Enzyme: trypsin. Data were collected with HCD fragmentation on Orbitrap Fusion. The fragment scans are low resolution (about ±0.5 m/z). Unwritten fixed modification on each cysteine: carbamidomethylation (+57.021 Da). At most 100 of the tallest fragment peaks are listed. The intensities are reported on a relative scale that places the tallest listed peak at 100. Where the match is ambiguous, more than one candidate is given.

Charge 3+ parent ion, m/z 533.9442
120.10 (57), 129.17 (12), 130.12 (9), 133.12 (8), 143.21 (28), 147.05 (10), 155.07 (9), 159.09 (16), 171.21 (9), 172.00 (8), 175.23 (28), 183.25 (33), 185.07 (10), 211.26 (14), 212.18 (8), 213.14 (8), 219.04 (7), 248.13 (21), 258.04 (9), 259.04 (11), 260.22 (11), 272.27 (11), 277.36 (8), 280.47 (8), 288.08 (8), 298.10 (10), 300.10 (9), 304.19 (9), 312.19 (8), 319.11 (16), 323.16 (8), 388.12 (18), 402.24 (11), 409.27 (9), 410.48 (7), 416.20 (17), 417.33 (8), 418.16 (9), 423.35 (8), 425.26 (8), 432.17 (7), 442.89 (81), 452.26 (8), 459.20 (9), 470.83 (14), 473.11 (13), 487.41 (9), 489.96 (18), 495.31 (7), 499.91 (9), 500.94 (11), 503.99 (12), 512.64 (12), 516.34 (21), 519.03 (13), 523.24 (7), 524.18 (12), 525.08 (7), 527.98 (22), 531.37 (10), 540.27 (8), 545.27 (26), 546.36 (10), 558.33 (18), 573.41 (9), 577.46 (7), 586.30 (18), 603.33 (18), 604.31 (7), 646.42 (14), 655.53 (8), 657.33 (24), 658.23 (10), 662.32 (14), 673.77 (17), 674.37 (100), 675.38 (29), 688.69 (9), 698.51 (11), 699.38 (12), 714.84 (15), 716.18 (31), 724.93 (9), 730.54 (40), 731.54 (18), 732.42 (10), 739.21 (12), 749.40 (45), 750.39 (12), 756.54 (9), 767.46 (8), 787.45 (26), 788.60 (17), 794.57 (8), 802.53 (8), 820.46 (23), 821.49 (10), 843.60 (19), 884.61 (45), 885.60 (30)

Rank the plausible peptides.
{"GNCSALLPIEEQIR": 0.99}

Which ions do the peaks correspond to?
175.23 y1; 288.08 y2; 304.19 a3; 416.20 y3; 442.89 y7^2; 545.27 y4; 546.36 y4+i; 603.33 b6; 604.31 b6+i; 674.37 y5; 675.38 y5+i; 714.84 y12^2; 716.18 b7; 787.45 y6; 788.60 y6+i; 884.61 y7; 885.60 y7+i